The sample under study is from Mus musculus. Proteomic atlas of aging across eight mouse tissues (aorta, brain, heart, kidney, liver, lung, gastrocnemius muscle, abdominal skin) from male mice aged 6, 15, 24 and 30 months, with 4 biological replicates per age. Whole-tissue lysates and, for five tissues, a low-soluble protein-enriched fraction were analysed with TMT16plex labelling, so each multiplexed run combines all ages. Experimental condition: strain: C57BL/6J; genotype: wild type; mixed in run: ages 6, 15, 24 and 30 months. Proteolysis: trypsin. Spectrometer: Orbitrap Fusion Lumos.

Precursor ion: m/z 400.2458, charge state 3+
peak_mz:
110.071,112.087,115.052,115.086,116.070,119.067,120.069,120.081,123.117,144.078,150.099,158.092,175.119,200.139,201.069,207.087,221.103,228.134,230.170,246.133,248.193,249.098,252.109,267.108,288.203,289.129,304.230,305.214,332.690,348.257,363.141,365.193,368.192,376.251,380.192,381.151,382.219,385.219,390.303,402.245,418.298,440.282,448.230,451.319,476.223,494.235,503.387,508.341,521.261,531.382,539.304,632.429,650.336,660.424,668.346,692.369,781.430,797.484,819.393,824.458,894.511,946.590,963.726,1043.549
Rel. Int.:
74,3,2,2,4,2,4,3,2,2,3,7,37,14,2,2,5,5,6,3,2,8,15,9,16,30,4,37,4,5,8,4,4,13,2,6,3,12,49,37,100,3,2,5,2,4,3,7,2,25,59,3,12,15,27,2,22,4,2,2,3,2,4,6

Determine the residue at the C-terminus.
Residue: arginine (R).

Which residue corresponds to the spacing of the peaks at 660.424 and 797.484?
The gap amounts to 137.060; the matching residue is histidine (H) at residue mass 137.059.

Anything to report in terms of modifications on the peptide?
Yes (a TMTpro tag on the N-terminus).

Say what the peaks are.
- y1, 175.12
- y2, 288.20
- y3, 402.25
- y4, 539.30
- y5, 668.35
- y6, 781.43
- b1, 418.30
- b2, 531.38
- b3, 660.42
- b4, 797.48
- y1-NH3, 158.09
- y3-NH3, 385.22
- y5-H2O, 650.34
- a1, 390.30
- a2, 503.39
- a3, 632.43
- int(NI-CO), 200.14
- int(NI), 228.13
- int(EH-H2O), 249.10
- int(HN), 252.11
- int(EH), 267.11
- int(EHN-H2O), 363.14
- int(HNI), 365.19
- int(IEH), 380.19
- int(EHN), 381.15
- int(IEHN), 494.24
- H immonium, 110.07
- R-NH3 immonium, 112.09
- tag ion, 305.21

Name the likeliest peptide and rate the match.
[+304.2071]-IIEHNIR
ID confidence: secure, 99%